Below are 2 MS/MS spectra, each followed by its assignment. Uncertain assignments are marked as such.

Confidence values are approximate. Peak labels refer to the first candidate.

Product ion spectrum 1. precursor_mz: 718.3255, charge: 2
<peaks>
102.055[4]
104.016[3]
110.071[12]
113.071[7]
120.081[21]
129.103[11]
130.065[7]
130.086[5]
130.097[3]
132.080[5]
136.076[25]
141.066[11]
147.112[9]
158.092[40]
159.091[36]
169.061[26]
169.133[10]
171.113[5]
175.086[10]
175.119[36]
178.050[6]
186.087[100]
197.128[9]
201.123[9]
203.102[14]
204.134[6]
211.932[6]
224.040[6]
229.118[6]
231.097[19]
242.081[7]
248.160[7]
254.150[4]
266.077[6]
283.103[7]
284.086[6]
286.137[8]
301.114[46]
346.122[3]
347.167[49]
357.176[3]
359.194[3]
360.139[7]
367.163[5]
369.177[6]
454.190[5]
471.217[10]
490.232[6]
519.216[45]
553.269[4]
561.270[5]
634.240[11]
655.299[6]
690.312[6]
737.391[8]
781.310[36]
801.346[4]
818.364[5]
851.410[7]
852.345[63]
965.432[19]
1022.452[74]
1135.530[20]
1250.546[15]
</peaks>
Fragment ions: 120.081 imm F, 158.092 a2, 169.061 b2-NH3, 171.113 internal LG, 175.119 y1, 186.087 b2, 201.123 internal DL-CO, 229.118 internal DL, 283.103 b3-H2O, 284.086 b3-NH3, 286.137 internal DLG, 301.114 b3, 347.167 y3, 357.176 internal ADLG, 454.190 b5-NH3, 471.217 b5, 519.216 y5, 634.240 y6, 781.310 y7, 852.345 y8, 965.432 y9, 1022.452 y10, 1135.530 y11, 1250.546 y12
Proposed peptide: NADLGLAFDGDGDR (confidence 0.65) / NADIGLAFDGDGDR (confidence 0.35)
Leucine and isoleucine cannot be told apart here.
Precursor neutral mass: 1434.636 Da

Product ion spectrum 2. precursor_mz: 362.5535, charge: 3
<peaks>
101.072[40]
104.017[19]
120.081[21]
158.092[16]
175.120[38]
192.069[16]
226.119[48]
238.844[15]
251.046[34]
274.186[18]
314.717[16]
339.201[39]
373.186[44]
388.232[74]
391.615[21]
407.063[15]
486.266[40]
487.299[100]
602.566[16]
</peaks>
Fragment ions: 101.072 imm Q, 120.081 imm F, 158.092 y1-NH3, 175.120 y1, 226.119 internal PQ, 274.186 y2, 339.201 internal PQL, 373.186 b3, 388.232 y3, 486.266 b4, 487.299 y4
Proposed peptide: FPQLLVNVR (confidence 0.99)
Mods: none; Chemical formula: C51H84N14O12; Error: -0.6 ppm; Cleavages seen: 6 of 8; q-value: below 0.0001; Precursor neutral mass: 1084.639 Da

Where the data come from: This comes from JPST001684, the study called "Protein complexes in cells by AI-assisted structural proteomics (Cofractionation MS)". This one is from Bacillus subtilis subsp. subtilis str. 168. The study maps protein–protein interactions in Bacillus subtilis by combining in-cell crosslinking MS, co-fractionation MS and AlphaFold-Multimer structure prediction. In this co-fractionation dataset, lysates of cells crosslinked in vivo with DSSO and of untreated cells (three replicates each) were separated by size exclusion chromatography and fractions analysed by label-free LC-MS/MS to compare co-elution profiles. The proteins had been digested by trypsin. The instrument was Q Exactive.